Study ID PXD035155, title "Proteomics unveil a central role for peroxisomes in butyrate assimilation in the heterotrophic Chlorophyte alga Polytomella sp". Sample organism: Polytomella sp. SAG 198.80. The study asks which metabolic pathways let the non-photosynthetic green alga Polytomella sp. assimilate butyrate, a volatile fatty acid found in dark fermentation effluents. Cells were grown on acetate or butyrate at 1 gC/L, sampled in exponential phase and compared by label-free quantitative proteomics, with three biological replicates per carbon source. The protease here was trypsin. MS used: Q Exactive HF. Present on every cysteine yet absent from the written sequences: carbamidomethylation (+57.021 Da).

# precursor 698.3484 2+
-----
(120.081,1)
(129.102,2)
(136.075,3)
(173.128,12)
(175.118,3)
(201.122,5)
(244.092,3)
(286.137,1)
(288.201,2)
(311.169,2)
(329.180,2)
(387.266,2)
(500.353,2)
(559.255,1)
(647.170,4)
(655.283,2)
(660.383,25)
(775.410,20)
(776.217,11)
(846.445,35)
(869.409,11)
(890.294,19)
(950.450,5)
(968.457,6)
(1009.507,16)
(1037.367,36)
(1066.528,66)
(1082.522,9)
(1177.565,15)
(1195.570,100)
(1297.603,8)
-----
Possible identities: {"TVEGYADCIVLR": "firm, 99%"}
Chemical formula: C60H98N16O20S
Calculated mass: 1394.6864 Da
Mass error: -3.0 ppm
Matched intensity: 71%
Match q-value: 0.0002
Protein match: aspartate carbamoyltransferase (PPAR00522_LOCUS6711, A0A7S0YB25)
Position in protein: 144-155
Order not fixed by the main ion series: T1-V2
Annotated peaks:
-----
(120.081,1) none
(129.102,2) none
(136.075,3) Imm-Y
(173.128,12) a2
(175.118,3) y1
(201.122,5) b2
(244.092,3) none
(286.137,1) VEG internal
(288.201,2) y2
(311.169,2) none
(329.180,2) none
(387.266,2) y3
(500.353,2) y4
(559.255,1) none
(647.170,4) none
(655.283,2) none
(660.383,25) y5
(775.410,20) y6
(776.217,11) none
(846.445,35) y7
(869.409,11) none
(890.294,19) none
(950.450,5) none
(968.457,6) none
(1009.507,16) y8
(1037.367,36) none
(1066.528,66) y9
(1082.522,9) none
(1177.565,15) y10-H2O
(1195.570,100) y10
(1297.603,8) none
-----